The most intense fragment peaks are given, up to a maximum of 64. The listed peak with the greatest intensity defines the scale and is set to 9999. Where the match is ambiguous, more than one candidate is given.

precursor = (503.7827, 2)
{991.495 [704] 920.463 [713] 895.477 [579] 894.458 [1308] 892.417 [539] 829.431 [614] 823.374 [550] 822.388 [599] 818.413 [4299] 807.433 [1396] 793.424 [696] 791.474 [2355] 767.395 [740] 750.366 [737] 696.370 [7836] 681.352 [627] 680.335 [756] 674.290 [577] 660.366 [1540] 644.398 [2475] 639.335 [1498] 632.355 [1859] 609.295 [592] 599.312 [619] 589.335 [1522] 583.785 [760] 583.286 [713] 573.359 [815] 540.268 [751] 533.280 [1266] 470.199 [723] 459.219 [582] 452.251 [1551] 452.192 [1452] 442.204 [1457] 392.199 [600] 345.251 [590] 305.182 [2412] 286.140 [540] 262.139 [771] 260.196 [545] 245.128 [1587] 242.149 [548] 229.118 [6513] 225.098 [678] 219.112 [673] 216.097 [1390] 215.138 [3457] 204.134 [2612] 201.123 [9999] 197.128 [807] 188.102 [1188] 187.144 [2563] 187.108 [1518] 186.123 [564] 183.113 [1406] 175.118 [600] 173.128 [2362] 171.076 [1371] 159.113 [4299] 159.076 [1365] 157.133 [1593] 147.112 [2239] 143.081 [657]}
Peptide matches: {"NTFAVEVVK": "90%"}
Modifications: none | Chemical formula: C46H75N11O14 | Error: +1.3 ppm | Share of listed intensity explained: 12% | Cleavages seen: 6 of 8 | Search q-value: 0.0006
Peak assignments: {"147.112": "y1", "345.251": "y3", "573.359": "y5", "644.398": "y6", "791.474": "y7", "216.097": "b2", "533.280": "b5", "188.102": "a2"}
Apparently also in the isolation window: VEISSASHPFFTGK (3+), giving y2 204.134, b2 229.118, y3 305.182, y4 452.251, y6 696.370, y8 920.463, y9 991.495

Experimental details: Conditions of this sample: organism: Bdellovibrio bacteriovorus; material: cells; extract: whole cell extract; method: Q Exactive, HCD, 120 min gradient. Protein cleavage by trypsin. Method used for fragmentation: HCD.